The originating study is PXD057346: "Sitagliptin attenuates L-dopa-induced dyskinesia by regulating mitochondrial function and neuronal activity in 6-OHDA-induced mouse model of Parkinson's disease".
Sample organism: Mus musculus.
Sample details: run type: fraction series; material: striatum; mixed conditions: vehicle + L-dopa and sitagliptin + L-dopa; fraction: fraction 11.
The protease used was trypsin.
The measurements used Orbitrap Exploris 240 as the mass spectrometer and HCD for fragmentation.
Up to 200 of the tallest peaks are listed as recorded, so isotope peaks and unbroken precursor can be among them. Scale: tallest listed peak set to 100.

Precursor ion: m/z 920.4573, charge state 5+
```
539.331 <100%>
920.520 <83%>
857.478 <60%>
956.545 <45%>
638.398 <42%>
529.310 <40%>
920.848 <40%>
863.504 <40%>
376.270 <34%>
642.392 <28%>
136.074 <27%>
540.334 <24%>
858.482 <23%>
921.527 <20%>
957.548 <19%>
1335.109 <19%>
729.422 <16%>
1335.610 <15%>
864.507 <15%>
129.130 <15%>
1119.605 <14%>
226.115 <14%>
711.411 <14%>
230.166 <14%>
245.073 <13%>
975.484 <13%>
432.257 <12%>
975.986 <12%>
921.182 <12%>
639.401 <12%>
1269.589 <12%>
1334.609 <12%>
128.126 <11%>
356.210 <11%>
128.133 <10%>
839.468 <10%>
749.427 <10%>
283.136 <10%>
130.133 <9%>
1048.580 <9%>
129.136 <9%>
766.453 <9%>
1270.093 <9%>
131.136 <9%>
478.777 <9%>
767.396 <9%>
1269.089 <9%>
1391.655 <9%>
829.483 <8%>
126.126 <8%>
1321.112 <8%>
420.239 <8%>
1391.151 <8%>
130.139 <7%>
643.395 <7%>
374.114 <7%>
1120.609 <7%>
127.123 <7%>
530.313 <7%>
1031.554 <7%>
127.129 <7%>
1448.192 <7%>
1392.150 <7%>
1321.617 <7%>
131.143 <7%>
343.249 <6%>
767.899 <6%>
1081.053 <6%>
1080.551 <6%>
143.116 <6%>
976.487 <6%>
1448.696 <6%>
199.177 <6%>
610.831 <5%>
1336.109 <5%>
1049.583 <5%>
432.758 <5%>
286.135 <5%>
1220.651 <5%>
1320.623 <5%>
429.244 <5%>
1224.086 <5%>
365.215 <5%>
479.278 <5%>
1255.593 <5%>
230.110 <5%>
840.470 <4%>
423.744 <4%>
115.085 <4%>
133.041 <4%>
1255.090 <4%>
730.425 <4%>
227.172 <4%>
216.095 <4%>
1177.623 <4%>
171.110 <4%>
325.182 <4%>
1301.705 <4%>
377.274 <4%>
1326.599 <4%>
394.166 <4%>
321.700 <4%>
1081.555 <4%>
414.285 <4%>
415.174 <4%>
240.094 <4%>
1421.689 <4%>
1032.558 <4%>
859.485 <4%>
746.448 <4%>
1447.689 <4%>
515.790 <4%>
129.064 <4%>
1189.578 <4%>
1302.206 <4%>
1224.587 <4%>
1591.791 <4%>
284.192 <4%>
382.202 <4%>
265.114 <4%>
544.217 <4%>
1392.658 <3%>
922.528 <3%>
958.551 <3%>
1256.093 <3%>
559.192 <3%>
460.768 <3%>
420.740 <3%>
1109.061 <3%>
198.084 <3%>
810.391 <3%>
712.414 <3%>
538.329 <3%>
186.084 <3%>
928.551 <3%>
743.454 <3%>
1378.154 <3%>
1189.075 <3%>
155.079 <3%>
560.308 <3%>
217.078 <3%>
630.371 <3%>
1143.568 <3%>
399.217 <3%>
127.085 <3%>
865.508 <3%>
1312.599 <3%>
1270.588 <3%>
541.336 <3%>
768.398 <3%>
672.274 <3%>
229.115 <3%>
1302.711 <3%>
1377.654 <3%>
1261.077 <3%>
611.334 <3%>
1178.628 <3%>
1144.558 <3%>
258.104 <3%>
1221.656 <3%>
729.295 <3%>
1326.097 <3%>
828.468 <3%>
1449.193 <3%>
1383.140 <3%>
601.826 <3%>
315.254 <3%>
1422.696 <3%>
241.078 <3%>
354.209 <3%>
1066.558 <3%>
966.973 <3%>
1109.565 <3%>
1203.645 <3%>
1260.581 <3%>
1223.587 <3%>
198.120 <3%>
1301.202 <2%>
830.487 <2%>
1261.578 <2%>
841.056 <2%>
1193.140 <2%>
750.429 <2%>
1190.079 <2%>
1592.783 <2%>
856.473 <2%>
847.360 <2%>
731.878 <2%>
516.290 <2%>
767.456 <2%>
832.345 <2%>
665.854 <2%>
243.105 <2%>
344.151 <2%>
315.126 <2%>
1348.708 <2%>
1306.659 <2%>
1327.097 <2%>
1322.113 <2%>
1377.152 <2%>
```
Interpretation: [TMT6plex]-IADISQVYTQNAEMRPLGC[Carbamidomethyl]C[Carbamidomethyl]MILIGIDEEQGPQVYK[TMT6plex]
Probability correct: 99%
Other possibilities: none in contention
Mods: a TMT 6/10/11-plex tag on the N-terminus, carbamidomethylation on C19, carbamidomethylation on C20 and a TMT 6/10/11-plex tag on K36
Elemental formula: C194[13C]8H327N49[15N]2O62S4
Calculated monoisotopic mass: 4597.3095 Da
Cleavages seen: 29 of 35
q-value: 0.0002
Protein: Proteasome subunit alpha type-6 (Psma6, Q9QUM9)
Location: 118-153
Taxon: Mus musculus
What each peak is:
y1 376.270
y2 539.331
y3 638.398
y4 766.453
y5 863.504
y5 2+ 432.257
y6 2+ 460.768
y7 1048.580
y8 1177.623
y9 1306.659
y10 1421.689
y12 1591.791
b1 343.249
b2 414.285
b3 529.310
b4 642.392
b5 729.422
b6 857.478
b7 956.545
b8 1119.605
b9 1220.651
b10 1348.708
b15 2+ 975.484
b17 2+ 1080.551
b18 2+ 1109.061
b19 2+ 1189.075
b20 2+ 1269.089
b21 2+ 1334.609
b22 2+ 1391.151
b23 2+ 1447.689
y4-NH3 749.427
y5-NH3 2+ 423.744
b5-H2O 711.411
b6-H2O 839.468
b15-NH3 2+ 966.973
b20-NH3 2+ 1260.581
b21-NH3 2+ 1326.097
a1 315.254
a6 829.483
a7 928.551
int GP-CO 127.085
int LG-CO 143.116
int GP 155.079
int LG 171.110
int NA 186.084
int SQ-H2O 198.084
int PQ-CO 198.120
int IL-CO 199.177
int SQ 216.095
int DE-CO 217.078
int PQ 226.115
int IL 227.172
int DI 229.115
int TQ 230.110
int EQ-H2O 240.094
int QN 243.105
int DE 245.073
int EQ 258.104
int YT 265.114
int QGP 283.136
int LIG 284.192
int GID 286.135
int NAE 315.126
int PQV 325.182
int TQN 344.151
int DEE 374.114
int GPQV 382.202
int IGID 399.217
int GIDE 415.174
imm C(cam) 133.041
imm Y 136.074
whole tag 230.166
reporter ion 126.126
reporter ion 127.123
reporter ion 127.129
reporter ion 128.126
reporter ion 128.133
reporter ion 129.130
reporter ion 129.136
reporter ion 130.133
reporter ion 130.139
reporter ion 131.136
reporter ion 131.143
y1 isotope 377.274
y5 2+ isotope 432.758
b3 isotope 530.313
y2 isotope 540.334
y2 2nd isotope 541.336
y3 isotope 639.401
b4 isotope 643.395
b5-H2O isotope 712.414
b5 isotope 730.425
y4-NH3 isotope 750.429
y4 isotope 767.456
a6 isotope 830.487
b6-H2O isotope 840.470
b6 isotope 858.482
b6 2nd isotope 859.485
y5 isotope 864.507
y5 2nd isotope 865.508
b7 isotope 957.548
b7 2nd isotope 958.551
b15 2+ isotope 975.986
b15 2+ 2nd isotope 976.487
y7 isotope 1049.583
b17 2+ isotope 1081.053
b17 2+ 2nd isotope 1081.555
b18 2+ isotope 1109.565
b8 isotope 1120.609
y8 isotope 1178.628
b19 2+ isotope 1189.578
b19 2+ 2nd isotope 1190.079
b9 isotope 1221.656
b20-NH3 2+ isotope 1261.077
b20-NH3 2+ 2nd isotope 1261.578
b20 2+ isotope 1269.589
b20 2+ 2nd isotope 1270.093
b20 2+ 3rd isotope 1270.588
b21-NH3 2+ isotope 1326.599
b21-NH3 2+ 2nd isotope 1327.097
b21 2+ isotope 1335.109
b21 2+ 2nd isotope 1335.610
b21 2+ 3rd isotope 1336.109
b22 2+ isotope 1391.655
b22 2+ 2nd isotope 1392.150
b22 2+ 3rd isotope 1392.658
y10 isotope 1422.696
b23 2+ isotope 1448.192
b23 2+ 2nd isotope 1448.696
b23 2+ 3rd isotope 1449.193
y12 isotope 1592.783